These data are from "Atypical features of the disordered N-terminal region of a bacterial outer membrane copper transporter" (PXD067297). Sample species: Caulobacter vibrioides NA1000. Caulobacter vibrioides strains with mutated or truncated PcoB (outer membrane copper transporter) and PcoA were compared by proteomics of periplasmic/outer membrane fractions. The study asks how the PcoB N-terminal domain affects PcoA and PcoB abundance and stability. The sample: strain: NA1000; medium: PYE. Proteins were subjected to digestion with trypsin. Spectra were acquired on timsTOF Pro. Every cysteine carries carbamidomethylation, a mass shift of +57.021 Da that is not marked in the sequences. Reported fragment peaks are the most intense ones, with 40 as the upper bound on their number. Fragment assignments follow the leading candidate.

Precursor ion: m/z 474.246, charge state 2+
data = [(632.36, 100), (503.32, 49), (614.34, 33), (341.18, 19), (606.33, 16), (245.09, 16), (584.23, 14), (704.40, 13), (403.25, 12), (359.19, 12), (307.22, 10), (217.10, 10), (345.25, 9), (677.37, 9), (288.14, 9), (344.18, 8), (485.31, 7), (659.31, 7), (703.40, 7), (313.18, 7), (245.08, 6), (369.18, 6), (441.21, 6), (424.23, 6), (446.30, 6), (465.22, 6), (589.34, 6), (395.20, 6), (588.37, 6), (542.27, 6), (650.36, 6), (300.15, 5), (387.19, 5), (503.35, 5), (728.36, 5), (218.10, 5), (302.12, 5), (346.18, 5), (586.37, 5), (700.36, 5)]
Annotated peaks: y3 +VVK at 345.25; y4 +T at 446.30; y5 +G at 503.32; y6 +E at 632.36; y7 +A at 703.40; b2 +D(-18.01)F at 245.09; y5-H2O at 485.31; y6-H2O at 614.34; a2 at 217.10; a3 at 288.14; internal EGTV at 387.19
Peptide call: D(-18.01)FAEGTVVK
P(correct): 0.90
Modifications: dehydration on D1; Elemental formula: C43H66N10O14; Order taken from the database: D1-F2, V7-K9